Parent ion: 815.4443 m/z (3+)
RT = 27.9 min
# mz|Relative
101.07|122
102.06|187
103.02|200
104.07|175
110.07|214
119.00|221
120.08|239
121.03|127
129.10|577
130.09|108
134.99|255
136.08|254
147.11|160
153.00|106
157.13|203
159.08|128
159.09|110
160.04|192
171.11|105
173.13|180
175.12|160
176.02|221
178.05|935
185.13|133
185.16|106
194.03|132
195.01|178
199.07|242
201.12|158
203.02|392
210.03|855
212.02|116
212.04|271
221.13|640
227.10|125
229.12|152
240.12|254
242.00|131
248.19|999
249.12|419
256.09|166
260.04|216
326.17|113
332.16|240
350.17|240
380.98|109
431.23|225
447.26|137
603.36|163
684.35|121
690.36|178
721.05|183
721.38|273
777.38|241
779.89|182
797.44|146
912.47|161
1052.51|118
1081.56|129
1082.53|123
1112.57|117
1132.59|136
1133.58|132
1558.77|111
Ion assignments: 129.10 (y1-H2O+); 721.38 (y23+++ iso1); 110.07 (imm. H); 102.06 (imm. E); 721.05 (y23+++); 779.89 (y17++); 147.11 (y1+); 1558.77 (y17+); 130.09 (y1-NH3+); 171.11 (b2+)
Ranking:
#1 LGLPLAAHLPASLGGEGAKDSVGGEK (60%)
Observed mass: 2443.311 Da

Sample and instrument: Taxon: Mus musculus. Sample details: strain: C57BL/6; material: testis lysate; treatment: anti-TSSK2 immunoprecipitation; extract: co-immunoprecipitation on Protein G beads. Digestion enzyme: trypsin. Mass spectrometer: Q Exactive HF. Fragmentation method: HCD.